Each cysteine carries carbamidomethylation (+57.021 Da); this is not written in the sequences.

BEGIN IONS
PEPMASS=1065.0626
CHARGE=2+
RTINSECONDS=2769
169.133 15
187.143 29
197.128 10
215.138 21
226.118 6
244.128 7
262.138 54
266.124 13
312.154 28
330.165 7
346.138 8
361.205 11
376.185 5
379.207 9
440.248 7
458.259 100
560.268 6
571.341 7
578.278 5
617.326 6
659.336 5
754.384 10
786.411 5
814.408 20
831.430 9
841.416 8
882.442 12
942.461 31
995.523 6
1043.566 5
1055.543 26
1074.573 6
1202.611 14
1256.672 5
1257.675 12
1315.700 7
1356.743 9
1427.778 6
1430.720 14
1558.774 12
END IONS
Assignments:
262.138 → y2
361.205 → y3
458.259 → y4
571.341 → y5
1074.573 → y9
215.138 → b2
578.278 → b5
814.408 → b7
942.461 → b8
1055.543 → b9
1202.611 → b10
1315.700 → b11
1430.720 → b12
1558.774 → b13
244.128 → y2-H2O
440.248 → y4-H2O
197.128 → b2-H2O
560.268 → b5-H2O
659.336 → b6-H2O
187.143 → a2
786.411 → a7
266.124 → HQ internal
312.154 → PVD internal
376.185 → LFD internal
379.207 → HQI internal
Putative IDs:
1. TLFDTVHQIFLDQIPVDK (98%)
PTMs: none | Error: -4.6 ppm | Intensity explained: 79% | Backbone bonds with an ion: 12 of 17 | Source protein: Knr4/Smi1-like domain-containing protein (Fjoh_4160, A5FC92) | Residues: 162-179 | Protein's organism: Flavobacterium johnsoniae | Observed mass: 2128.111 Da | Residues whose order the peaks leave open: T1-L2, F3-T5, V6-H7, D17-K18

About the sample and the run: Sample: Flavobacterium johnsoniae UW101. Recorded for this sample: strain: UW101; material: soluble fraction; extract: SDS-PAGE gel bands, trypsin digest. Proteolysis was carried out with trypsin. The peptides were measured on Orbitrap Fusion Lumos.